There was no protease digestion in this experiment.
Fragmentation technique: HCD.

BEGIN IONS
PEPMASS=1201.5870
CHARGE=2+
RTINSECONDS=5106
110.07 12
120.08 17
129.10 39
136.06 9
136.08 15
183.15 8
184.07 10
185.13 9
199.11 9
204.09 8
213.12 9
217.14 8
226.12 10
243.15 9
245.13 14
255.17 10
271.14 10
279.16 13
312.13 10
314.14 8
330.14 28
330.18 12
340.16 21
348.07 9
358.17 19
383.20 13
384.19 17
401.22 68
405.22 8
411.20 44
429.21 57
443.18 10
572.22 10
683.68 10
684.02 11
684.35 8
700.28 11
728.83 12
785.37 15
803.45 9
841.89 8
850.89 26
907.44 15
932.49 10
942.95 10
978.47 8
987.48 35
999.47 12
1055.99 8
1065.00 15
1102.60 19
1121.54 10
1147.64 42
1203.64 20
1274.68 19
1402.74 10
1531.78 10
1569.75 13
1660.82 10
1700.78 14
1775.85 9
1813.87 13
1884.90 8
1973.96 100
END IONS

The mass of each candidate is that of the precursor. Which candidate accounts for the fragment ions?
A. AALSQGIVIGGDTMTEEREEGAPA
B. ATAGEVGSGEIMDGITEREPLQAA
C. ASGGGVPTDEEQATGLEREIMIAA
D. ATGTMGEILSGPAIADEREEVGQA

C. Compare the matched b and y ions: 0 for A, 1 for B, 17 for C and 0 for D.

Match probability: 0.99
Ions assigned: 405.22 [y4], 803.45 [y7], 932.49 [y8], 1102.60 [y10], 1203.64 [y11], 1274.68 [y12], 1402.74 [y13], 1531.78 [y14], 1660.82 [y15], 1775.85 [y16], 1973.96 [y18], 987.48 [y18++], 330.14 [b5], 429.21 [b6], 999.47 [b20++], 1065.00 [b21++], 1121.54 [b22++], 978.47 [y18-H2O++], 312.13 [b5-H2O], 411.20 [b6-H2O], 1055.99 [b21-H2O++], 401.22 [a6], 185.13 [internal IA], 199.11 [internal PT], 217.14 [internal IM-CO], 245.13 [internal IM], 271.14 [internal GGGV], 314.14 [internal PTD], 358.17 [internal QATG], 443.18 [internal PTDE], 572.22 [internal PTDEE], 700.28 [internal PTDEEQ]